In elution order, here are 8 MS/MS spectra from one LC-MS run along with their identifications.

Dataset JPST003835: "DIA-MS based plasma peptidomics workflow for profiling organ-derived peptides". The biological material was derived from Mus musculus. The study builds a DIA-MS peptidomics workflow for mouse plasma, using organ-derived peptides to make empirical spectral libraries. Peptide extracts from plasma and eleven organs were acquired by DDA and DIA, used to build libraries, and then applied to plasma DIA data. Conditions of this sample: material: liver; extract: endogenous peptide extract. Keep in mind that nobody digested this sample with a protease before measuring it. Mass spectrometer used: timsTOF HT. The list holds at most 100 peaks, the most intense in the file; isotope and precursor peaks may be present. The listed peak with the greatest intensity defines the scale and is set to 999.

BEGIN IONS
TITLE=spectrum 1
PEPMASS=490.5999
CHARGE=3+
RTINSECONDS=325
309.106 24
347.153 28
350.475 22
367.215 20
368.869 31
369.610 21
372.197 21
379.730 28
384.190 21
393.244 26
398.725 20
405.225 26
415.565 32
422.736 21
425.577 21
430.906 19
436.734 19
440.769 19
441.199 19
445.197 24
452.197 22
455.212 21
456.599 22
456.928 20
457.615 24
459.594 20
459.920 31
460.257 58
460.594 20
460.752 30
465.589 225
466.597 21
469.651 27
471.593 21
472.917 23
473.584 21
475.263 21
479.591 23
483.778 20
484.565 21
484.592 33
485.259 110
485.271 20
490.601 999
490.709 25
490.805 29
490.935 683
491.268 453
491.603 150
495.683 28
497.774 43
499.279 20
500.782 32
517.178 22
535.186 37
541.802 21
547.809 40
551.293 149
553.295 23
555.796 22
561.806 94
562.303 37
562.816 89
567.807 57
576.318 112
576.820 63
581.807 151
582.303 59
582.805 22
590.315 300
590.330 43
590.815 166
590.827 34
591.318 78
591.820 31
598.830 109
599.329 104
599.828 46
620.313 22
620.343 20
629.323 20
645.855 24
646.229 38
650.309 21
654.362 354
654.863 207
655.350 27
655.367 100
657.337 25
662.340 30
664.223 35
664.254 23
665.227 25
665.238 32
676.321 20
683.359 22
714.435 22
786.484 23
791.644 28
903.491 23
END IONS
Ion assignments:
  405.225 b4-NH3+
  484.592 p-H2O+++
  490.601 p+++
  490.935 p+++ iso1
  491.268 p+++ iso2
  491.603 p+++ iso3
  497.774 b9++
  551.293 b5+
  553.295 b10-NH3++
  561.806 b10++
  562.303 b10++ iso1
  590.315 b11++
  590.815 b11++ iso1
  591.318 b11++ iso2
  591.820 b11++ iso3
  645.855 b12-NH3++
  654.362 b12++
  654.863 b12++ iso1
  655.367 b12++ iso2
  657.337 y13++
  662.340 y7+
Peptide call: RAPPETRVSQGKSG (99%)
Molecular formula: C60H104N22O21 | Intensity explained: 59% | Organism: Mus musculus | Observed mass: 1468.778 Da

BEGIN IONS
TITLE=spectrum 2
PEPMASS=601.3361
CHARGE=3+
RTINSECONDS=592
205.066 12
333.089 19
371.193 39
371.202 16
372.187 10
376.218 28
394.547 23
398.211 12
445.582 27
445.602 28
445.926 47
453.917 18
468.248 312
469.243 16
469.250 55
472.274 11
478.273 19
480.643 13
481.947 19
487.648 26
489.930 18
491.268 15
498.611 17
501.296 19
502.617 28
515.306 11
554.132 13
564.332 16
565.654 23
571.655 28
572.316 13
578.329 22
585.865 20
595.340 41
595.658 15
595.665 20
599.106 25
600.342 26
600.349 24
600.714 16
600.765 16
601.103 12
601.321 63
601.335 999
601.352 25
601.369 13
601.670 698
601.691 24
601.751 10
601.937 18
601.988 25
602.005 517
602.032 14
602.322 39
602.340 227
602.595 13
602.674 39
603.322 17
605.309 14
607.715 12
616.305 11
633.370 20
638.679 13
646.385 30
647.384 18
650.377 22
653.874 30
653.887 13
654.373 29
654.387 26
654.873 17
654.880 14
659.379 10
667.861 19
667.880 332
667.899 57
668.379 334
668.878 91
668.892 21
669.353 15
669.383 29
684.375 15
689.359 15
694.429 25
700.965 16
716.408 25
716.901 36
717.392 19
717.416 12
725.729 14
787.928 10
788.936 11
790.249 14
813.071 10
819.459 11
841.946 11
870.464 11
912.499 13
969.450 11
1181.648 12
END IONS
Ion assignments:
  371.193 y4+
  468.248 y5+
  469.250 y5+ iso1
  515.306 b10++
  595.340 p-H2O+++
  595.658 p-NH3+++
  601.335 p+++
  601.670 p+++ iso1
  605.309 y6+
  650.377 b6-NH3+
  667.880 b13++
  668.379 b13++ iso1
  668.878 b13++ iso2
  669.383 b13++ iso3
  716.408 b14++
  787.928 y16++
  870.464 y9+
Peptide call: ARPVSRPAPPPAHPPPSA (90%)
Molecular formula: C81H128N26O21 | Intensity explained: 56% | Organism: Mus musculus | Observed mass: 1800.986 Da

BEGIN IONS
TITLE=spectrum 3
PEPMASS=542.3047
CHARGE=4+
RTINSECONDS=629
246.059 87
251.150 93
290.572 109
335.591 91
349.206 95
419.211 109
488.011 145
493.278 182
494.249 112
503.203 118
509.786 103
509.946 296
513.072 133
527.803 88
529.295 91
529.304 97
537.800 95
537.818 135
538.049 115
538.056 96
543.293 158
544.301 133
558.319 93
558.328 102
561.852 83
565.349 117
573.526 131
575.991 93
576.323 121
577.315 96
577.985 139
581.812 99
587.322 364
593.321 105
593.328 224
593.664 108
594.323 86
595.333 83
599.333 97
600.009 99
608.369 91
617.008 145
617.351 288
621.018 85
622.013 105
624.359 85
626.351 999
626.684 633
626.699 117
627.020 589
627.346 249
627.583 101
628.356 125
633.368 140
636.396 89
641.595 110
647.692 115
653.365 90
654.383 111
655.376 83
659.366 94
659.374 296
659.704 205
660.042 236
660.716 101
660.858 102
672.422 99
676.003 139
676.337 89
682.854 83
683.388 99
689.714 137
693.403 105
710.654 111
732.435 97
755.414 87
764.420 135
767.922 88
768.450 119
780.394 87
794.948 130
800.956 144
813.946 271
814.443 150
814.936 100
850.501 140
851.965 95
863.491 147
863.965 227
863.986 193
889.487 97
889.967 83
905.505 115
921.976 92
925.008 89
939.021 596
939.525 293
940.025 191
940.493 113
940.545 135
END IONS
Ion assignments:
  251.150 b2+
  537.800 p-H2O++++
  538.049 p-NH3++++
  538.056 p-H2O++++ iso1
  558.319 b5+
  593.321 b18+++
  626.351 b19+++
  626.684 b19+++ iso1
  627.020 b19+++ iso2
  659.366 b20+++
  659.704 b20+++ iso1
  660.042 b20+++ iso2
  767.922 b15++
  768.450 b7+
  851.965 b17-H2O++
  889.487 b18++
  905.505 b8+
  939.021 b19++
  939.525 b19++ iso1
  940.025 b19++ iso2
Peptide call: LHHAVIPHGKGGRSSVSGVVAT (90%)
Molecular formula: C94H156N32O27 | Intensity explained: 33% | Organism: Mus musculus | Observed mass: 2165.190 Da

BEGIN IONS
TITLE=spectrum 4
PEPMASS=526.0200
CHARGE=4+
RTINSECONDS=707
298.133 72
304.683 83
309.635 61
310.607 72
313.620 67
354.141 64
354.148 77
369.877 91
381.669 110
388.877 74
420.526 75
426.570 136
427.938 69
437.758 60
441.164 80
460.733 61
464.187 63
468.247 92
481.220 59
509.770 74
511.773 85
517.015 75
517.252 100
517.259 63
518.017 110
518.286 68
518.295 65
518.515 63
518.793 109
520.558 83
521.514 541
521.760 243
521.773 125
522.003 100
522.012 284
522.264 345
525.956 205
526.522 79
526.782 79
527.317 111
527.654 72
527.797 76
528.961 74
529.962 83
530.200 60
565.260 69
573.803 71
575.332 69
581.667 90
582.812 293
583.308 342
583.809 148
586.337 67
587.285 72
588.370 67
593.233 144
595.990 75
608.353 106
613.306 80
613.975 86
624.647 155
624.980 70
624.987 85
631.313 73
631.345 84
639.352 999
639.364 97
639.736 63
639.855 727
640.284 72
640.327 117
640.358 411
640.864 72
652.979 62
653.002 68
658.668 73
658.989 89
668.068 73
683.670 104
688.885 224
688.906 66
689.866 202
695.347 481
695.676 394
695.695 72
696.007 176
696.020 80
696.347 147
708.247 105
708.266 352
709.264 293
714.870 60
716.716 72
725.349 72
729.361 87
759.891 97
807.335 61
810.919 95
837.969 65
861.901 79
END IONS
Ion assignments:
  354.141 b6-H2O++
  388.877 y9+++
  426.570 y10+++
  464.187 b4-NH3+
  481.220 b4+
  509.770 y8-NH3++
  518.286 y8++
  521.514 p-H2O++++
  521.760 p-NH3++++
  522.012 p-NH3++++ iso1
  522.264 p-NH3++++ iso2
  573.803 y9-H2O++
  582.812 y9++
  583.308 y9++ iso1
  583.809 y9++ iso2
  593.233 b5-NH3+
  624.647 y15+++
  624.980 y15+++ iso1
  624.987 y15+++ iso1
  639.352 y10++
  639.855 y10++ iso1
  640.358 y10++ iso2
  640.864 y10++ iso3
  688.885 y11++
  708.266 b6-NH3+
  709.264 b6-NH3+ iso1
  807.335 b7-NH3+
  810.919 y13++
Peptide call: QTHNEDVLEYKRRNGLE (90%)
Molecular formula: C88H141N29O31 | Intensity explained: 48% | Organism: Mus musculus | Observed mass: 2100.051 Da

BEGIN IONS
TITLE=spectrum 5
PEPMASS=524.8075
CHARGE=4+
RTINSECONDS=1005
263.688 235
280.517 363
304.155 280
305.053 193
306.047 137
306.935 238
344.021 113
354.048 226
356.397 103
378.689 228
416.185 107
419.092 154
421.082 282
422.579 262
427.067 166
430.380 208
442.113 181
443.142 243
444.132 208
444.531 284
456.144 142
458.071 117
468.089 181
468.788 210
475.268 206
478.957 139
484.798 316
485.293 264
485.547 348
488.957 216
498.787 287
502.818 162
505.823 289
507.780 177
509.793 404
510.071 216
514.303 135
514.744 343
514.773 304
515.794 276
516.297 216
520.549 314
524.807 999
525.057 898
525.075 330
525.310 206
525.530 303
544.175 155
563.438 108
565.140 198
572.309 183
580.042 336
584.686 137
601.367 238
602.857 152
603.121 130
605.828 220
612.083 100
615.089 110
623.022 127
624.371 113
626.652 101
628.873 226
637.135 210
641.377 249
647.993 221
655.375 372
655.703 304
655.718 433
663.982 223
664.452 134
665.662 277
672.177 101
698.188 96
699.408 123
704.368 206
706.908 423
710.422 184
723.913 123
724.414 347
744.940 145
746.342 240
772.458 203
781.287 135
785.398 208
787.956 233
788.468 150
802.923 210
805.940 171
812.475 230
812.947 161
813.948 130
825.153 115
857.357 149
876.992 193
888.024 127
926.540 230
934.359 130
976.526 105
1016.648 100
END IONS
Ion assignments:
  507.780 y8++
  520.549 p-NH3++++
  524.807 p++++
  525.057 p++++ iso1
  525.310 p++++ iso2
  655.375 b11++
  699.408 p+++
  706.908 y11++
  723.913 b12++
  787.956 b13++
  812.947 y13++
  876.992 y14++
  926.540 b8+
Peptide call: SKKKPDELRNLHKLLYN (90%)
Molecular formula: C94H158N28O26 | Intensity explained: 20% | Organism: Mus musculus | Observed mass: 2095.201 Da

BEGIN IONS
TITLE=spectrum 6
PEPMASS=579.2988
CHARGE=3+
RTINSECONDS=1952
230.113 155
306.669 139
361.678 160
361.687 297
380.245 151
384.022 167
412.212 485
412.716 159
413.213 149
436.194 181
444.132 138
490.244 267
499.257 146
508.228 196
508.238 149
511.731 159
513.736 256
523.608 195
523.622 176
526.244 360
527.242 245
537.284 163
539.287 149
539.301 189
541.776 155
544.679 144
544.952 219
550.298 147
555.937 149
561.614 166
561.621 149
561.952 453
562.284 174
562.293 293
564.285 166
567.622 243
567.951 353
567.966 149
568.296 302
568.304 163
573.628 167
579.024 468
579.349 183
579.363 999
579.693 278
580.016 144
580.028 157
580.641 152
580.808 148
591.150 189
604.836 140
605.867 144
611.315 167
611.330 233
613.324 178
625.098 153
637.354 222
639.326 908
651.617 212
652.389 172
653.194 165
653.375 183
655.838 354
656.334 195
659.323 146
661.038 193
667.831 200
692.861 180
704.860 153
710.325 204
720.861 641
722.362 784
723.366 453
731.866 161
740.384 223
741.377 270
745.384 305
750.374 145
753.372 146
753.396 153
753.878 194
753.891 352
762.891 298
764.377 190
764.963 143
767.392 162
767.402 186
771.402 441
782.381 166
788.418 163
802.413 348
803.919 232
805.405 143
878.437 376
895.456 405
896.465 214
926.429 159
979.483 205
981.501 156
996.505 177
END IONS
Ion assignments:
  361.687 b7-H2O++
  412.212 b8-H2O++
  412.716 b8-H2O++ iso1
  490.244 y9-NH3++
  508.228 b5-H2O+
  526.244 b5+
  539.287 y5+
  573.628 p-NH3+++
  611.330 a6+
  639.326 b6+
  652.389 y6+
  659.323 b12-NH3++
  667.831 b12++
  722.362 b7-H2O+
  723.366 b7-H2O+ iso1
  740.384 b7+
  750.374 y7-NH3+
  762.891 y14-NH3++
  767.402 y7+
  771.402 y14++
  802.413 b15++
  878.437 y8-NH3+
  895.456 y8+
  896.465 y8+ iso1
  979.483 y9-NH3+
  996.505 y9+
Peptide call: GHPSFLTTQDIHLGVN (99%)
Molecular formula: C77H118N22O24 | Intensity explained: 34% | Organism: Mus musculus | Observed mass: 1734.875 Da

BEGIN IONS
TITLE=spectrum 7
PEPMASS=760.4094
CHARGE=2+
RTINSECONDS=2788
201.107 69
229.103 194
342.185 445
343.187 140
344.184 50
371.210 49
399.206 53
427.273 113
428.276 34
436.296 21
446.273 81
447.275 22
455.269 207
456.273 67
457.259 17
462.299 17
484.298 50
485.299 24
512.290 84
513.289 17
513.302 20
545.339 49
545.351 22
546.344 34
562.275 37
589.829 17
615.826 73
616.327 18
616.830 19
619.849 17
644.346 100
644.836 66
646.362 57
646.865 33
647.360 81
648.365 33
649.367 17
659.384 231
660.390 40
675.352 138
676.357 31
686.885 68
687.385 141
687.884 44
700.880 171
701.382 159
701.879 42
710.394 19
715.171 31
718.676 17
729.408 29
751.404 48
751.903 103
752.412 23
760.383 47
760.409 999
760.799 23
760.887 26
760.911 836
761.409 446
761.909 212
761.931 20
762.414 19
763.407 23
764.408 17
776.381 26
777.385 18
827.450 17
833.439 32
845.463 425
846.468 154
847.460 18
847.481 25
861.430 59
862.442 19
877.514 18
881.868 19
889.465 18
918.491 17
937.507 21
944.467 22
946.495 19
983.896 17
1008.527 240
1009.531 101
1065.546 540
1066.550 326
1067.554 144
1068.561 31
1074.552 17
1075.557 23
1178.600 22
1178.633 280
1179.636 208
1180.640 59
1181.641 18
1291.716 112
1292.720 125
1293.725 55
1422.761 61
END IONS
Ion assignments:
  201.107 a2+
  229.103 b2+
  342.185 b3+
  343.187 b3+ iso1
  427.273 a4+
  428.276 a4+ iso1
  446.273 y4+
  447.275 y4+ iso1
  455.269 b4+
  456.273 b4+ iso1
  484.298 a5+
  485.299 a5+ iso1
  512.290 b5+
  513.289 b5+ iso1
  545.339 y5+
  546.344 y5+ iso1
  615.826 b10++
  616.327 b10++ iso1
  616.830 b10++ iso2
  646.362 y11++
  646.865 y11++ iso1
  647.360 a6+
  648.365 a6+ iso1
  649.367 a6+ iso2
  659.384 y6+
  660.390 y6+ iso1
  675.352 b6+
  676.357 b6+ iso1
  700.880 b12++
  701.382 b12++ iso1
  701.879 b12++ iso2
  751.404 p-H2O++
  760.409 p++
  760.911 p++ iso1
  761.409 p++ iso2
  761.909 p++ iso3
  827.450 y7-H2O+
  833.439 a7+
  845.463 y7+
  846.468 y7+ iso1
  861.430 b7+
  1008.527 y8+
  1009.531 y8+ iso1
  1065.546 y9+
  1066.550 y9+ iso1
  1067.554 y9+ iso2
  1068.561 y9+ iso3
  1074.552 b9+
  1075.557 b9+ iso1
  1178.633 y10+
  1179.636 y10+ iso1
  1180.640 y10+ iso2
  1181.641 y10+ iso3
  1291.716 y11+
  1292.720 y11+ iso1
  1293.725 y11+ iso2
  1422.761 y12+
Peptide call: PMILGYWNVRGLT (99%)
Molecular formula: C71H110N18O17S | Intensity explained: 85% | Organism: Mus musculus | Observed mass: 1518.804 Da

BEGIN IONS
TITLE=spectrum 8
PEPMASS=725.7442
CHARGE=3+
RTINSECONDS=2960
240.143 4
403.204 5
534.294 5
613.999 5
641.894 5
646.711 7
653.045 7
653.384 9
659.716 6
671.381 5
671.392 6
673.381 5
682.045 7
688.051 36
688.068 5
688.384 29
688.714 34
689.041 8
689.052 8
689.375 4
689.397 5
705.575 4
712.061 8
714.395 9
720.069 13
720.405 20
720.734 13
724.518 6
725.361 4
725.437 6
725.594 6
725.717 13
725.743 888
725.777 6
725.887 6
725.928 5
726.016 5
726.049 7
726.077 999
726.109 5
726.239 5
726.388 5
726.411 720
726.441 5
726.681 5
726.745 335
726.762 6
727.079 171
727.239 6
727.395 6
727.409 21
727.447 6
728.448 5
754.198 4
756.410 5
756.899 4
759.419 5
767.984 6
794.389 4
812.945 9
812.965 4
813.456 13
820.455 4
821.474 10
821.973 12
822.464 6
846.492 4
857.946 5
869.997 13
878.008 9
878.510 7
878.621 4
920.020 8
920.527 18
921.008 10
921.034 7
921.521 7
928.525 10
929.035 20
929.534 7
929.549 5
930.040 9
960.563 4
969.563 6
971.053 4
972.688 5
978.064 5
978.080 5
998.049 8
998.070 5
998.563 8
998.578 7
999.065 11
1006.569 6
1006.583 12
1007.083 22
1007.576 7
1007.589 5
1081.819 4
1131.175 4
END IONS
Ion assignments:
  403.204 b4-H2O+
  534.294 b5+
  671.392 y17+++
  720.069 p-NH3+++
  720.405 p-NH3+++ iso1
  720.734 p-NH3+++ iso2
  725.743 p+++
  812.945 y13-NH3++
  821.474 y13++
  821.973 y13++ iso1
  878.008 y14++
  878.510 y14++ iso1
  920.020 y15-NH3++
  928.525 y15++
  929.035 y15++ iso1
  929.534 y15++ iso2
  930.040 y15++ iso3
  969.563 y16-NH3++
  978.064 y16++
  998.070 y17-NH3++
  998.563 y17-NH3++ iso1
  998.578 y17-NH3++ iso1
  999.065 y17-NH3++ iso2
  1006.583 y17++
  1007.083 y17++ iso1
  1007.576 y17++ iso2
  1007.589 y17++ iso2
Peptide call: YGVTLSMAYRLLRSRLYL (90%)
Molecular formula: C100H163N27O25S | Intensity explained: 29% | Organism: Mus musculus | Observed mass: 2174.211 Da